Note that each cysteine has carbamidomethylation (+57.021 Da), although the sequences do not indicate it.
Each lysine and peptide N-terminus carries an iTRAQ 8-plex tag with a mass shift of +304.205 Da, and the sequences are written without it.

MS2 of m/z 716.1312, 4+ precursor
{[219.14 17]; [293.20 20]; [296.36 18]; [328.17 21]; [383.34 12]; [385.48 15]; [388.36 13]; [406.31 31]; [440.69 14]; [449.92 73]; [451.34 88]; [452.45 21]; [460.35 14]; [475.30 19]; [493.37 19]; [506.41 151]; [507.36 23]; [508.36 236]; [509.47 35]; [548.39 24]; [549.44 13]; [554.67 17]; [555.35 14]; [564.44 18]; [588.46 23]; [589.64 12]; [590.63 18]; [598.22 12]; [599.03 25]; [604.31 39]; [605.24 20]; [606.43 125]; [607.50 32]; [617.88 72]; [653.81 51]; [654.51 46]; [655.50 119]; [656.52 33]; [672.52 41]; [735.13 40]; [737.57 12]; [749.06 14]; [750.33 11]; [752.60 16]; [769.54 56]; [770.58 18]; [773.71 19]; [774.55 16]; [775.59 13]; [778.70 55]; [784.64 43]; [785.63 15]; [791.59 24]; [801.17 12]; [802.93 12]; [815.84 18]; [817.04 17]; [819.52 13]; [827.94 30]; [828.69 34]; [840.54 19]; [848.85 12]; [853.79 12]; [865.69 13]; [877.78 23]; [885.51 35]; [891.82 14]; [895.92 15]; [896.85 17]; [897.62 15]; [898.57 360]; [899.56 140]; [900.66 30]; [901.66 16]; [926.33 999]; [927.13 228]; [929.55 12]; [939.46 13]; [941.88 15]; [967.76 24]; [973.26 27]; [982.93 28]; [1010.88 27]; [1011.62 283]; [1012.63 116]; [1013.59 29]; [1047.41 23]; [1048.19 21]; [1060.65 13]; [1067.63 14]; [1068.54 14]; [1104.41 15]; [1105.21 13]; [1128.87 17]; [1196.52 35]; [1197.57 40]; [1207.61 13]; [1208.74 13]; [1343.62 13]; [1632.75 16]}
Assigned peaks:
- y1 +K, 451.34
- y2 +G, 508.36
- y3 +F, 655.50
- y10++, 735.13
- y11++ +S, 778.70
- y13++ +VV, 877.78
- y14++ +P, 926.33
- b1 +T, 406.31
- b3 +SL, 606.43
- b4 +Y, 769.54
- b5 +E, 898.57
- b6 +I, 1011.62
- b6++, 506.41
- b3-H2O, 588.46
- y1 isotope, 452.45
- y2 isotope, 509.47
- b3-H2O isotope, 589.64
- b3 isotope, 607.50
- y3 isotope, 656.52
- b4 isotope, 770.58
- b5 isotope, 899.56
- b6 isotope, 1012.63
Best match: TSLYEIPVVSSSSFFEEFGK (secure, 99%)
Modifications: only the fixed ones | Molecular formula: C119[13C]14H201N27[15N]2O40 | Theoretical neutral mass: 2860.4996 Da | Precursor error: -1.4 ppm | Intensity explained: 62% | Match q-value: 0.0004 | Protein match: Inhibitor of Bruton tyrosine kinase (Ibtk, A0A8I5ZUJ7) | Residues: 534-553 | Neutral mass: 2860.496 Da

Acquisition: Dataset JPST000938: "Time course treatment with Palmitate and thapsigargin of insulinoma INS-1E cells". The sample originates from Rattus rattus. Recorded for this sample: material: INS-1E insulinoma cells; strain: INS-1E. Protein cleavage by trypsin. The spectra come from LTQ Orbitrap Velos, and fragmentation was by CID. Fragment m/z values are accurate only to about 0.5.